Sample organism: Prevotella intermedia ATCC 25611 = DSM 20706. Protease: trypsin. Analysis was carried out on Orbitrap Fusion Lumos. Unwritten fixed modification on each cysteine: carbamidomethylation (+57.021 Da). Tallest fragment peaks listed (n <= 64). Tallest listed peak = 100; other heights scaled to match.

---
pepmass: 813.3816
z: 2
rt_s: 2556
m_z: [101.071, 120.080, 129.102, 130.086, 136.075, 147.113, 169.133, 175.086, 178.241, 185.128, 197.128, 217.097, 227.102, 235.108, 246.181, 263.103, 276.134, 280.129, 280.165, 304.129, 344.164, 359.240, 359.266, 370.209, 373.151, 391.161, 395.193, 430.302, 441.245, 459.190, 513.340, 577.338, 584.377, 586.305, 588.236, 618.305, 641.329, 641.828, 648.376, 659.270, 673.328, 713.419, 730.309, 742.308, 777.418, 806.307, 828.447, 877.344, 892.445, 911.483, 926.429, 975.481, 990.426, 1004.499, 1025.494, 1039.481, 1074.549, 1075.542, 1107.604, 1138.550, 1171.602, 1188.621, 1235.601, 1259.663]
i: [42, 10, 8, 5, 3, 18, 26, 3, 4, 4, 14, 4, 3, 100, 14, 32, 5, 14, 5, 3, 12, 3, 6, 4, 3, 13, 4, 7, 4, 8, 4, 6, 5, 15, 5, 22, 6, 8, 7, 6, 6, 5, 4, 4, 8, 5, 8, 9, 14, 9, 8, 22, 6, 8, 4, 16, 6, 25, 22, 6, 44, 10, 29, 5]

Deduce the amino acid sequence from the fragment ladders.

Taking the precursor at m/z 813.3816 with its charge of 2+, we get a neutral mass of 1624.749 Da.

y series, read from the C-terminus, beginning at water plus a proton (19.018):
y1 147.113: +128.095 = K
y2 246.181: +99.068 = V
y3 359.266: +113.085 = L/I
y4 430.302: +71.036 = A
y5 577.338: +147.036 = M(+15.99)
y6 648.376: +71.038 = A
y7 777.418: +129.042 = E
y8 892.445: +115.027 = D
y9 1039.481: +147.036 = M(+15.99)
y10 1138.550: +99.069 = V
y11 1235.601: +97.051 = P
Last y ion to MH+: 390.15 = a gap that this step does not resolve

b ladder from the N-terminus, baseline proton = 1.007:
b2 263.103: +262.096 = possibly D + F, or M + M
b3 391.161: +128.058 = Q

Putting the steps together: [gap 262.096]QPVM[+15.9949]DEAM[+15.9949]ALVK. This is not a full sequence. L is written for L/I.

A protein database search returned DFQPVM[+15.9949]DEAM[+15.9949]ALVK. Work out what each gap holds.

DF weighs 262.095, for the gap of 262.096.
Peptide mass: 1624.748 Da (calculated).

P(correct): 99%
Assigned peaks:
101.071  imm(Q)
120.080  imm(F)
129.102  y1-H2O
130.086  y1-NH3
147.113  y1
169.133  int. PV-CO
185.128  int. AL
197.128  int. PV
235.108  a2
246.181  y2
263.103  b2
276.134  int. FQ
344.164  int. PVM[+15.9949]
359.266  y3
373.151  b3-H2O
391.161  b3
430.302  y4
459.190  int. PVM[+15.9949]D
513.340  y5-CH4SO
577.338  y5
584.377  y6-CH4SO
586.305  y11-CH4SO 2+
588.236  int. PVM[+15.9949]DE
618.305  y11 2+
648.376  y6
659.270  int. PVM[+15.9949]DEA
673.328  y12-H2O 2+
713.419  y7-CH4SO
777.418  y7
828.447  y8-CH4SO
892.445  y8
975.481  y9-CH4SO
1039.481  y9
1074.549  y10-CH4SO
1138.550  y10
1171.602  y11-CH4SO
1235.601  y11